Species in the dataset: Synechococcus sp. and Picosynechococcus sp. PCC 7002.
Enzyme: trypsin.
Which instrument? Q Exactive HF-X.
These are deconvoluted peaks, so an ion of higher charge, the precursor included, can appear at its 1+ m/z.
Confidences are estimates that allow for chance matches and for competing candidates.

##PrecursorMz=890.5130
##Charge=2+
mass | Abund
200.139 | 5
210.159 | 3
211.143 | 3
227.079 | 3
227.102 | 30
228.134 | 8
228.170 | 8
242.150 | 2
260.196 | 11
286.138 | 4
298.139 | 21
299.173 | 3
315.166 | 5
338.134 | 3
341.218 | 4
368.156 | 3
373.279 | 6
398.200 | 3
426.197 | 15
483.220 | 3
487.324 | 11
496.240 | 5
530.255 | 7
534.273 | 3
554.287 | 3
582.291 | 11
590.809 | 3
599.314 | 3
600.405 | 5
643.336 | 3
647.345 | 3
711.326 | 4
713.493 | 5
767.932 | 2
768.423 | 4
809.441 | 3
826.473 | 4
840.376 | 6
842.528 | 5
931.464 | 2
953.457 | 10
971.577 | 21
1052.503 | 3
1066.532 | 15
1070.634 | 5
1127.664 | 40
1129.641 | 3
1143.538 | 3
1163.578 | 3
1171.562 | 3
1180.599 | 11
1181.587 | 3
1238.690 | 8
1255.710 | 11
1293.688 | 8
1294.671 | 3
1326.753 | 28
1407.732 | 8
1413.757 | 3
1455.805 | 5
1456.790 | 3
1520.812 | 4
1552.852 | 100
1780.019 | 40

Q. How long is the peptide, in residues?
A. It has 16 residues.

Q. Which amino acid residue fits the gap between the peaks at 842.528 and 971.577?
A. Peak-to-peak difference 129.049; matches glutamate (E), residue mass 129.043.

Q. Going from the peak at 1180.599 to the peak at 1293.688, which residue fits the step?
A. Spacing 113.089 -> leucine or isoleucine (L/I), residue mass 113.084.

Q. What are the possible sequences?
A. KVPEAQGVEELINLIK (confident)

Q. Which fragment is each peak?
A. internal-IN-CO at 200.139, b2-H2O at 210.159, b2-NH3 at 211.143, internal-PE at 227.102, internal-IN at 228.134, b2 at 228.170, y2 at 260.196, internal-GVE at 286.138, internal-PEA at 298.139, internal-LIN at 341.218, y3 at 373.279, internal-PEAQ at 426.197, internal-PEAQG at 483.220, y4 at 487.324, b10++ at 534.273, b11-NH3++ at 582.291, b11++ at 590.809, y5 at 600.405, b12++ at 647.345, y6 at 713.493, y14-H2O++ at 767.932, y14-NH3++ at 768.423, b8 at 809.441, y15++ at 826.473, y7 at 842.528, y8 at 971.577, y9 at 1070.634, y10 at 1127.664, b11-NH3 at 1163.578, b11 at 1180.599, y11-NH3 at 1238.690, y11 at 1255.710, b12 at 1293.688, y12 at 1326.753, b13 at 1407.732, y13 at 1455.805, b14 at 1520.812, y14 at 1552.852, precursor at 1780.019